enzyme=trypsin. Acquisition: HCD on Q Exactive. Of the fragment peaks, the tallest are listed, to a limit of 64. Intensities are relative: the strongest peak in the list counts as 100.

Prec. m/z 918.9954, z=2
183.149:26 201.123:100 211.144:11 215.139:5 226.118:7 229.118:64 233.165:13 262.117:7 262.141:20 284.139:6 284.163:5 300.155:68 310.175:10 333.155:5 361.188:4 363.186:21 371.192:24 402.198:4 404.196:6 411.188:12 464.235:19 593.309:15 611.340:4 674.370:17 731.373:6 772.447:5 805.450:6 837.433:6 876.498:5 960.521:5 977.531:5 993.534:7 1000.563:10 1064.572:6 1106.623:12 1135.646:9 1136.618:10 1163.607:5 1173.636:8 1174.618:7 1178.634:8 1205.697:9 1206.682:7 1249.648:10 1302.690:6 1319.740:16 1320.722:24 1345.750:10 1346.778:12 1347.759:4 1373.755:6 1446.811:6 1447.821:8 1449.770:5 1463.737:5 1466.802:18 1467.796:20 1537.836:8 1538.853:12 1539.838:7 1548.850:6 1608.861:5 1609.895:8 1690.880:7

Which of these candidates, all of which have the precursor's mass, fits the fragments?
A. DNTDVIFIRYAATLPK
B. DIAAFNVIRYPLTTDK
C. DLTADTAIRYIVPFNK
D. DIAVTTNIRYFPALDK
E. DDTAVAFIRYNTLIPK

Option: B; peptide: DIAAFNVIRYPLTTDK. Number of matched b and y ions: 1 for A, 20 for B, 3 for C, 6 for D and 1 for E.

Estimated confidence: 99%
Ions assigned: 183.149 is internal PL-CO | 201.123 is a2 | 211.144 is internal PL | 215.139 is internal LT | 229.118 is b2 | 262.117 is internal FN | 262.141 is y2 | 300.155 is b3 | 333.155 is internal AFN | 361.188 is internal FNV | 363.186 is y3 | 371.192 is b4 | 404.196 is internal AAFN | 464.235 is y4 | 674.370 is y6 | 731.373 is b7 | 837.433 is y7 | 993.534 is y8 | 1000.563 is b9 | 1106.623 is y9 | 1163.607 is b10 | 1205.697 is y10 | 1302.690 is y11-NH3 | 1319.740 is y11 | 1373.755 is b12 | 1449.770 is y12-NH3 | 1466.802 is y12 | 1467.796 is y12 13C | 1537.836 is y13 | 1608.861 is y14 | 1690.880 is b15